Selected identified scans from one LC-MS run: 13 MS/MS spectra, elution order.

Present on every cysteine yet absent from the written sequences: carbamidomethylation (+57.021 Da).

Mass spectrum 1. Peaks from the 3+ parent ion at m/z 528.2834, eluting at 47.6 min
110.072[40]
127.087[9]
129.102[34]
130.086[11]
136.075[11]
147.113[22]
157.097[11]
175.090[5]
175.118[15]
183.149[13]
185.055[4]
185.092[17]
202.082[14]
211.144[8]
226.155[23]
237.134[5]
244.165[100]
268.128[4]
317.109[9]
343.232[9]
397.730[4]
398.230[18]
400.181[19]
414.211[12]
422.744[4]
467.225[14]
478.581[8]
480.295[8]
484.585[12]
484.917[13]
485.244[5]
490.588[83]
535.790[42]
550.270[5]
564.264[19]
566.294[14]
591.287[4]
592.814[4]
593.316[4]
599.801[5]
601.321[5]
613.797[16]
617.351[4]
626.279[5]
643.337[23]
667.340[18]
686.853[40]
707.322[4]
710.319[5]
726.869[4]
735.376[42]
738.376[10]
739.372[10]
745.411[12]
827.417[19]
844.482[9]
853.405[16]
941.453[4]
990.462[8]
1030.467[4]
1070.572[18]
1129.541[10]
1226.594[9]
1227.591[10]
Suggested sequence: IPSTNPEVQHHVPK (prob. 0.99)
Fragment assignments: 110.072 is Imm-H, 129.102 is y1-H2O, 130.086 is y1-NH3, 147.113 is y1, 157.097 is internal-PS-CO, 183.149 is a2, 185.092 is internal-PS, 211.144 is b2, 226.155 is y2-H2O, 237.134 is internal-HV, 244.165 is y2, 343.232 is y3, 400.181 is internal-PSTN, 422.744 is y7++, 480.295 is y4, 490.588 is y13+++, 535.790 is y9++, 591.287 is internal-PEVQH, 592.814 is y10++, 593.316 is y10++ isotope, 617.351 is y5, 626.279 is internal-PSTNPE, 643.337 is y11++, 686.853 is y12++, 726.869 is y13-NH3++, 735.376 is y13++, 739.372 is b7, 745.411 is y6, 844.482 is y7, 1070.572 is y9

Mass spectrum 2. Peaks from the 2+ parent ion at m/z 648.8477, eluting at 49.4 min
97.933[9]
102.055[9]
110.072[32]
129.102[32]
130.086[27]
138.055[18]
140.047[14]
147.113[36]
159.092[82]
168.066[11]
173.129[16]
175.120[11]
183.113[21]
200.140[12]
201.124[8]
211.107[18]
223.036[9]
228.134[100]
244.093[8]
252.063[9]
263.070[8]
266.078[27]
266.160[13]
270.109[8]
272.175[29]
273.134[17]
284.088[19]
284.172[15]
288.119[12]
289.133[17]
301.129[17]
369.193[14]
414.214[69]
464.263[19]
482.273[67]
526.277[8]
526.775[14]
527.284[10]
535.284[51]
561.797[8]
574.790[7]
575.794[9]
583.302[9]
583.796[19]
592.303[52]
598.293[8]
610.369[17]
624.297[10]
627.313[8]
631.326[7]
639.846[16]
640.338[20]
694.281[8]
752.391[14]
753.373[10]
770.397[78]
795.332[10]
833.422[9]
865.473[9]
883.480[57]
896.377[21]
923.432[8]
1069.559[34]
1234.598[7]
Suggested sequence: INWICKPTHK (prob. 0.99)
Fragment assignments: 110.072 is Imm-H, 129.102 is y1-H2O, 130.086 is y1-NH3, 147.113 is y1, 159.092 is Imm-W, 200.140 is a2, 211.107 is b2-NH3, 228.134 is b2, 266.160 is y2-H2O, 273.134 is internal-NW-CO, 284.172 is y2, 289.133 is internal-CK, 301.129 is internal-NW, 414.214 is b3, 464.263 is y4-H2O, 482.273 is y4, 526.277 is y8-H2O++, 526.775 is y8-NH3++, 535.284 is y8++, 575.794 is b9++, 583.302 is y9-H2O++, 583.796 is y9-NH3++, 592.303 is y9++, 610.369 is y5, 639.846 is parent-H2O++, 640.338 is parent-NH3++, 752.391 is y6-H2O, 753.373 is y6-NH3, 770.397 is y6, 865.473 is y7-H2O, 883.480 is y7, 1069.559 is y8

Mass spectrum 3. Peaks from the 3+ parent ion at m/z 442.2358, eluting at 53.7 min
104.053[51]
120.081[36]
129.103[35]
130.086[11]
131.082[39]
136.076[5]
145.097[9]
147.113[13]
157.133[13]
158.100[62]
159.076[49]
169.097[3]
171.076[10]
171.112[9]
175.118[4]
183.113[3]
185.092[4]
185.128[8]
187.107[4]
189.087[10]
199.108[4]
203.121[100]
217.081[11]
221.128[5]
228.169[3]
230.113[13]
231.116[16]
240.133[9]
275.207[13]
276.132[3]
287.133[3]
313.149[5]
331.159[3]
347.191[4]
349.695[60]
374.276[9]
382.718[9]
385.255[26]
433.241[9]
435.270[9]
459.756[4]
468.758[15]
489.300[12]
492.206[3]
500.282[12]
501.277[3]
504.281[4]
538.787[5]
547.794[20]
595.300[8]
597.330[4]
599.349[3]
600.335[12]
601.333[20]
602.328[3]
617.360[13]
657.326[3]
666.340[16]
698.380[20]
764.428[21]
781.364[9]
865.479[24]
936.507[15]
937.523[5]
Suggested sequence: MVSAATFQDVKK (prob. 0.99)
Fragment assignments: 104.053 is Imm-M, 120.081 is Imm-F, 129.103 is y1-H2O, 130.086 is y1-NH3, 131.082 is internal-SA-CO, 147.113 is y1, 159.076 is internal-SA, 169.097 is internal-VS-H2O, 187.107 is internal-VS, 203.121 is a2, 228.169 is internal-VK, 230.113 is internal-SAA, 231.116 is b2, 275.207 is y2, 276.132 is internal-FQ, 331.159 is internal-SAAT, 374.276 is y3, 382.718 is y6++, 433.241 is y7++, 459.756 is y8-H2O++, 468.758 is y8++, 489.300 is y4, 492.206 is internal-TFQD, 504.281 is y9++, 538.787 is y10-H2O++, 547.794 is y10++, 597.330 is y11++, 599.349 is y5-H2O, 600.335 is y5-NH3, 617.360 is y5, 764.428 is y6, 865.479 is y7, 936.507 is y8

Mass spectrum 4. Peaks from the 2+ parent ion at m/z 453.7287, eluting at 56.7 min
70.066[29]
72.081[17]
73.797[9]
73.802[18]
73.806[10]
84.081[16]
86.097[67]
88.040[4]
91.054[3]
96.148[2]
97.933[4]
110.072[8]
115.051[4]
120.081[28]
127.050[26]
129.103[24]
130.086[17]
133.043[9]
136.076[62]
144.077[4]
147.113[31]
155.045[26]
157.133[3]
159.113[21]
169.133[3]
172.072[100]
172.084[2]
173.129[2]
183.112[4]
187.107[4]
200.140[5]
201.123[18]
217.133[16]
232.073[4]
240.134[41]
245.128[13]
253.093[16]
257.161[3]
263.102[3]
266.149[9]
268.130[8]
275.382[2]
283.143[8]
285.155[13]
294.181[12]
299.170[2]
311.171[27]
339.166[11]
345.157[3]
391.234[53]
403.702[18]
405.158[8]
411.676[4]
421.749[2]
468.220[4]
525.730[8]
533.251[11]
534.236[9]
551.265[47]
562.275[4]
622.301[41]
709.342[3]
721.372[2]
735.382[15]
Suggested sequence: GNLACPFK (prob. 0.99)
Fragment assignments: 70.066 is Imm-P, 84.081 is Imm-K-NH3, 86.097 is Imm-L/I, 120.081 is Imm-F, 129.103 is y1-H2O, 130.086 is y1-NH3, 133.043 is Imm-C(cam), 144.077 is a2, 147.113 is y1, 155.045 is b2-NH3, 172.072 is b2, 217.133 is internal-PF-CO, 232.073 is internal-AC, 245.128 is internal-PF, 257.161 is a3, 268.130 is b3-NH3, 285.155 is b3, 294.181 is y2, 299.170 is internal-NLA, 339.166 is b4-NH3, 345.157 is internal-LAC, 391.234 is y3, 405.158 is internal-CPF, 533.251 is y4-H2O, 534.236 is y4-NH3, 551.265 is y4, 622.301 is y5, 735.382 is y6

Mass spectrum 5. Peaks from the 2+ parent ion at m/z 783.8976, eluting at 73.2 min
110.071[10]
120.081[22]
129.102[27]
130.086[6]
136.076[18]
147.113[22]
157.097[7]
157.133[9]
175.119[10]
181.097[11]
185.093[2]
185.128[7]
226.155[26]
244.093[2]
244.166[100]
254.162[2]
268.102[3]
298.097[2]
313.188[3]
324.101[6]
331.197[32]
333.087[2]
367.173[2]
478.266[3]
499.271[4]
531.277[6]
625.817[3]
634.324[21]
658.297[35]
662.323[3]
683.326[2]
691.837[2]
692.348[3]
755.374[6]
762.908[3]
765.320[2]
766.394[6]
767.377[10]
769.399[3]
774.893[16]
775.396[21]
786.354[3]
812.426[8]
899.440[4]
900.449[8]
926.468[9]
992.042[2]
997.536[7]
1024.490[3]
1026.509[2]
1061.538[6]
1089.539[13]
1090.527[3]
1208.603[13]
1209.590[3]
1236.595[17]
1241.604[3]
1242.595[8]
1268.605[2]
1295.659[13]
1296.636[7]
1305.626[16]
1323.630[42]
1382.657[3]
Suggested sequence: ALDQIRDNYFSPK (prob. 0.99)
Fragment assignments: 120.081 is Imm-F, 129.102 is y1-H2O, 130.086 is y1-NH3, 136.076 is Imm-Y, 147.113 is y1, 157.097 is internal-SP-CO, 157.133 is a2, 185.093 is internal-SP, 185.128 is b2, 226.155 is y2-H2O, 244.093 is internal-DQ, 244.166 is y2, 313.188 is y3-H2O, 331.197 is y3, 478.266 is y4, 625.817 is y10-NH3++, 634.324 is y10++, 662.323 is b11++, 683.326 is y11-NH3++, 691.837 is y11++, 755.374 is y6, 774.893 is parent-H2O++, 775.396 is parent-H2O++ isotope, 812.426 is b7, 926.468 is b8, 1026.509 is y8, 1061.538 is a9, 1089.539 is b9, 1208.603 is a10, 1236.595 is b10, 1305.626 is b11-H2O, 1323.630 is b11, 1382.657 is y11

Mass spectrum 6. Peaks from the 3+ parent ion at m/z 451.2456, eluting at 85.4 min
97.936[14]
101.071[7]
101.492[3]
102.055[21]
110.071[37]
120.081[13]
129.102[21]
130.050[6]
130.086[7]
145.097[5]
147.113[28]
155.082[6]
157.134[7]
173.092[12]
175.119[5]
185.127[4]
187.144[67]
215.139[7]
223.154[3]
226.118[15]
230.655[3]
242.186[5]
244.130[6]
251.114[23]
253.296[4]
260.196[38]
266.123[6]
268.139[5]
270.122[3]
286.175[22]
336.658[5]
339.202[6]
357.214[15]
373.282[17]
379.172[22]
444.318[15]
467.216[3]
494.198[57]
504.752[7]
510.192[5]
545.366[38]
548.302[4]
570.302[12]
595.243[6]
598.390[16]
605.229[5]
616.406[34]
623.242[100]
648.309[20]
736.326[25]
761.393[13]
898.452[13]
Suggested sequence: (ac)-AHQDELATAILK (prob. 0.99)
Fragment assignments: 101.071 is Imm-Q, 102.055 is Imm-E, 110.071 is Imm-H, 129.102 is y1-H2O, 130.086 is y1-NH3, 145.097 is internal-AT-CO, 147.113 is y1, 155.082 is internal-AT-H2O, 157.134 is internal-LA-CO, 173.092 is internal-AT, 185.127 is internal-LA, 187.144 is y3++, 226.118 is internal-ATA-H2O, 242.186 is y2-H2O, 244.130 is internal-ATA, 251.114 is b2, 260.196 is y2, 266.123 is internal-HQ, 286.175 is internal-LAT, 357.214 is internal-LATA, 373.282 is y3, 379.172 is b3, 444.318 is y4, 494.198 is b4, 510.192 is internal-HQDE, 545.366 is y5, 595.243 is a5, 598.390 is y6-H2O, 605.229 is b5-H2O, 616.406 is y6, 623.242 is b5, 736.326 is b6

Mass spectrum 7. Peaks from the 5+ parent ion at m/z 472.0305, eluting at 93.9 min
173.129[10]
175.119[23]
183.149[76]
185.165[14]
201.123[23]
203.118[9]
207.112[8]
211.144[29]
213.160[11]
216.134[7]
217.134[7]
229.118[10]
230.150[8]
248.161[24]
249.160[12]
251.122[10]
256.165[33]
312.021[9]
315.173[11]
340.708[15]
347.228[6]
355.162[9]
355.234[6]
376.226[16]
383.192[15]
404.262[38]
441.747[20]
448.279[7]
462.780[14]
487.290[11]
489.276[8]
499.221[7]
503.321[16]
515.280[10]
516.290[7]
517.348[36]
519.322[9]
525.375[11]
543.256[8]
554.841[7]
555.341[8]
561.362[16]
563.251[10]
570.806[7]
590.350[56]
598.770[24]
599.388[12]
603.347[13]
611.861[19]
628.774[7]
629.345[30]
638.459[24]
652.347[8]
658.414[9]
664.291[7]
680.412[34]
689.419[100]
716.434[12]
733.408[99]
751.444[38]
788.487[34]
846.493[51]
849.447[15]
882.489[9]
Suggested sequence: ASKEEWEHAQMFMAYLTKR (prob. 0.99)
Fragment assignments: 175.119 is y1, 340.708 is y5++, 376.226 is y6++, 404.262 is y3, 441.747 is y7++, 499.221 is b8++, 515.280 is y8++, 517.348 is y4, 598.770 is b10++, 664.291 is b11++, 680.412 is y5, 751.444 is y6, 882.489 is y7

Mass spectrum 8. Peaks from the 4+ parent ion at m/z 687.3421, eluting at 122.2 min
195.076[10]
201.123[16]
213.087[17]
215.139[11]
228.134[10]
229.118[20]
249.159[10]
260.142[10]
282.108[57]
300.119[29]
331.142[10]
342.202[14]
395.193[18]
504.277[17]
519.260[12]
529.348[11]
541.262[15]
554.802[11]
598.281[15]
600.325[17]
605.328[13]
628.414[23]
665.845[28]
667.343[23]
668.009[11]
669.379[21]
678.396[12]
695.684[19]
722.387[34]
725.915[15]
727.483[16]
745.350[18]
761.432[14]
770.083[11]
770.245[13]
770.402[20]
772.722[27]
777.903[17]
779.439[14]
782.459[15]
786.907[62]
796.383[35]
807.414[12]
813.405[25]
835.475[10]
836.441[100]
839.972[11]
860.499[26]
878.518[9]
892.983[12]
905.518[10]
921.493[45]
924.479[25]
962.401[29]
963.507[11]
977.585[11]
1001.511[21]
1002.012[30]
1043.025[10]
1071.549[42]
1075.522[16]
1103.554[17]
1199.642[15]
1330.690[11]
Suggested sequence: DPSIQGFCGIVEIMKFKEYSIER (prob. 0.98)
Fragment assignments: 195.076 is b2-H2O, 201.123 is internal-SI, 213.087 is b2, 229.118 is internal-VE, 260.142 is internal-MK, 282.108 is b3-H2O, 300.119 is b3, 331.142 is internal-CGI, 342.202 is internal-IVE, 395.193 is b4-H2O, 504.277 is y4, 541.262 is b5, 598.281 is b6, 600.325 is y9++, 665.845 is y10++, 667.343 is y5, 668.009 is y16+++, 722.387 is y11++, 745.350 is b7, 777.903 is y12-H2O++, 786.907 is y12++, 796.383 is y6, 836.441 is y13++, 892.983 is y14++, 921.493 is y15++, 924.479 is y7, 962.401 is b9, 1001.511 is y16++, 1002.012 is y16++ isotope, 1071.549 is y8, 1103.554 is y18++, 1199.642 is y9, 1330.690 is y10

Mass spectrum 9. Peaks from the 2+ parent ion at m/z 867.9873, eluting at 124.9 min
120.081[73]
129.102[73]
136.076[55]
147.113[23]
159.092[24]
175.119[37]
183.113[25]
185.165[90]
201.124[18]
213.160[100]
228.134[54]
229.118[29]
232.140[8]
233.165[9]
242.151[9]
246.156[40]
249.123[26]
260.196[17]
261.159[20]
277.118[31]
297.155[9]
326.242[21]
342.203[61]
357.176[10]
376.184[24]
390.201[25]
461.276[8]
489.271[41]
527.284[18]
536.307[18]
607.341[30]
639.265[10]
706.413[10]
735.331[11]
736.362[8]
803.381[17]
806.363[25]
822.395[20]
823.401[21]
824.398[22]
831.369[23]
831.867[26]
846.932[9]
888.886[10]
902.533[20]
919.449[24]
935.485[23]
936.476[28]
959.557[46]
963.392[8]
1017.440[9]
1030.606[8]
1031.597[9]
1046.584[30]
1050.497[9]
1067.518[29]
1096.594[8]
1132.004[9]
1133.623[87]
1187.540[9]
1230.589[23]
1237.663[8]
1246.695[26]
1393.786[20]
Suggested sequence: LVEFISSGPVVAFELK (prob. 0.99)
Fragment assignments: 120.081 is Imm-F, 129.102 is y1-H2O, 147.113 is y1, 183.113 is internal-IS-H2O, 185.165 is a2, 201.124 is internal-IS, 213.160 is b2, 229.118 is internal-VE, 233.165 is internal-FI-CO, 249.123 is internal-EF-CO, 260.196 is y2, 261.159 is internal-FI, 277.118 is internal-EF, 342.203 is b3, 376.184 is internal-VEF, 390.201 is internal-EFI, 461.276 is a4, 489.271 is b4, 536.307 is y4, 607.341 is y5, 706.413 is y6, 902.533 is y8, 959.557 is y9, 1046.584 is y10, 1133.623 is y11, 1246.695 is y12, 1393.786 is y13

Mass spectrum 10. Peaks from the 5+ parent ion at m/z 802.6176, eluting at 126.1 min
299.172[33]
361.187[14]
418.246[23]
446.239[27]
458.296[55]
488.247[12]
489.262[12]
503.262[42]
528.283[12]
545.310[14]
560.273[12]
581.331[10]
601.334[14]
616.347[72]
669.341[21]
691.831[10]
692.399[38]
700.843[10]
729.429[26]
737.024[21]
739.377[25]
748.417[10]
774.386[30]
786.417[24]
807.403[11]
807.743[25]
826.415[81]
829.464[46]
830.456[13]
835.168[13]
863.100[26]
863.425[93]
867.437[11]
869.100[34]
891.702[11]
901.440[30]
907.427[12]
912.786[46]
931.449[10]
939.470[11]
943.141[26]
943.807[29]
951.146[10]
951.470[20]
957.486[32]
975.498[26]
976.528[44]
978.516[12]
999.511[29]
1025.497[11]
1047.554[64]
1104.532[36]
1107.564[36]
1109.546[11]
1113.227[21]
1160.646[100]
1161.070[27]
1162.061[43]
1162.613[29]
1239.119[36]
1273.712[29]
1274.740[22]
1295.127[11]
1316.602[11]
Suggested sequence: LANFVKPGGYLIMQGVLNESHYTVNGVMFHSFPLTK (prob. 0.90)
Fragment assignments: 299.172 is b3, 361.187 is internal-NFV, 418.246 is a4, 446.239 is b4, 458.296 is y4, 488.247 is internal-PGGYL, 528.283 is b5-NH3, 545.310 is b5, 601.334 is internal-PGGYLI, 692.399 is y6, 774.386 is y20+++, 786.417 is b15-H2O++, 807.403 is y21+++, 807.743 is y21+++ isotope, 826.415 is y22+++, 829.464 is y7, 869.100 is y23+++, 912.786 is y24+++, 939.470 is y16++, 976.528 is y8, 1047.554 is b10, 1104.532 is y19++, 1107.564 is y9, 1160.646 is b11, 1161.070 is y20++, 1239.119 is y22++

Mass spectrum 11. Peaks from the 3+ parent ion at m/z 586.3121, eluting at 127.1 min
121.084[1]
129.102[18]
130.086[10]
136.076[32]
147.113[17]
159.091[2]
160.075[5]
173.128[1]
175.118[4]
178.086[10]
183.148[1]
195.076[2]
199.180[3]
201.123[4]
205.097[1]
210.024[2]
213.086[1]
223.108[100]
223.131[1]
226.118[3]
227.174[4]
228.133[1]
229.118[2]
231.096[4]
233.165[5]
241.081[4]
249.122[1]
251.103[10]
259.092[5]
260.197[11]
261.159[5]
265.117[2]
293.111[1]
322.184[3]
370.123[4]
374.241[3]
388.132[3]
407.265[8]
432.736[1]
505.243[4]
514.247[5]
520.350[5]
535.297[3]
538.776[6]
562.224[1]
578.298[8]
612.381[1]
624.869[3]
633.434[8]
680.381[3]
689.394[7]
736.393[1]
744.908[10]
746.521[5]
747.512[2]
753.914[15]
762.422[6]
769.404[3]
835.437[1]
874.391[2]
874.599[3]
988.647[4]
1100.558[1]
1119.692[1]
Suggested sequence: SYEEEMNKILLFLK (prob. 0.99)
Fragment assignments: 129.102 is y1-H2O, 130.086 is y1-NH3, 136.076 is Imm-Y, 147.113 is y1, 199.180 is internal-IL-CO, 223.108 is a2, 227.174 is internal-IL, 231.096 is internal-EE-CO, 233.165 is internal-LF-CO, 241.081 is internal-EE-H2O, 251.103 is b2, 259.092 is internal-EE, 260.197 is y2, 261.159 is internal-LF, 265.117 is internal-YE-CO, 293.111 is internal-YE, 370.123 is internal-EEE-H2O, 374.241 is internal-LLF, 388.132 is internal-EEE, 407.265 is y3, 520.350 is y4, 624.869 is y10++, 633.434 is y5, 680.381 is y11-H2O++, 689.394 is y11++, 744.908 is y12-H2O++, 746.521 is y6, 753.914 is y12++, 835.437 is y13++, 874.599 is y7, 988.647 is y8, 1119.692 is y9

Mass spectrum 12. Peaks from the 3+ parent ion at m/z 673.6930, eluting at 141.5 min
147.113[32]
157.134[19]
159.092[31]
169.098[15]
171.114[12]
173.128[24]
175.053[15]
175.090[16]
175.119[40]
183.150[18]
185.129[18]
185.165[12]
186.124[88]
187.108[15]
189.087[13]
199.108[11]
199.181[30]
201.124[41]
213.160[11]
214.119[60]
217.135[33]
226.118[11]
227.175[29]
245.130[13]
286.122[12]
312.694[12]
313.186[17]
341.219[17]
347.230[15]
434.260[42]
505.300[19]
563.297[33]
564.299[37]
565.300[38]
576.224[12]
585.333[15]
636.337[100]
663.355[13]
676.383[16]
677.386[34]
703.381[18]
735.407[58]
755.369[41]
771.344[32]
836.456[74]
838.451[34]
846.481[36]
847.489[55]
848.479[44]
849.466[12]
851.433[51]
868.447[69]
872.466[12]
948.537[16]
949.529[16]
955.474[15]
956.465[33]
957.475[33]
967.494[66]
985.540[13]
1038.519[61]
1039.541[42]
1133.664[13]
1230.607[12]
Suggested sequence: NVVQNEALIAMTVMASTVK (prob. 0.99)
Fragment assignments: 147.113 is y1, 157.134 is internal-AL-CO, 173.128 is internal-TV-CO, 185.129 is internal-AL, 186.124 is a2, 189.087 is internal-ST, 199.181 is internal-LI-CO, 201.124 is internal-TV, 214.119 is b2, 227.175 is internal-LI, 313.186 is b3, 347.230 is y3, 434.260 is y4, 505.300 is y5, 636.337 is y6, 735.407 is y7, 755.369 is b7, 836.456 is y8, 851.433 is b8-NH3, 868.447 is b8, 967.494 is y9, 1038.519 is y10
Probably mixed in: AGHDINYIALTGLLSMLGR (3+, m/z 672.36): 175.119 is y1, 563.297 is y5, 676.383 is y6, 771.344 is b7, 846.481 is y8

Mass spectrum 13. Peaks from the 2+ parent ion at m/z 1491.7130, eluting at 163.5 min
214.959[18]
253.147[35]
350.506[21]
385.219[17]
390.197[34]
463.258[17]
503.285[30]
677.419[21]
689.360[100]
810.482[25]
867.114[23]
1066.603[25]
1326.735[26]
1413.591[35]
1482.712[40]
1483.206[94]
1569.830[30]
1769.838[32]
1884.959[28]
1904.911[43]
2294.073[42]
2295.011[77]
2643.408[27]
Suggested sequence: LRDALQLQQFIQDAEDMYDWLNEK (prob. 0.90)
Fragment assignments: 385.219 is b3, 390.197 is y3, 503.285 is y4, 689.360 is y5, 810.482 is b7, 1066.603 is b9, 1326.735 is b11, 1413.591 is y11, 1482.712 is parent-H2O++, 1483.206 is parent-NH3++, 1569.830 is b13, 1884.959 is b16, 2294.073 is b19

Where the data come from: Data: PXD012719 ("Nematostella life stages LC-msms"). Origin (species): Nematostella vectensis. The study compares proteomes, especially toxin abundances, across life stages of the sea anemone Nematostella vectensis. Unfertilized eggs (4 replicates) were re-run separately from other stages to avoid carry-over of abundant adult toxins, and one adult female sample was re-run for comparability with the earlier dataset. Digestion: trypsin. Note that the data were acquired on Q Exactive with HCD fragmentation.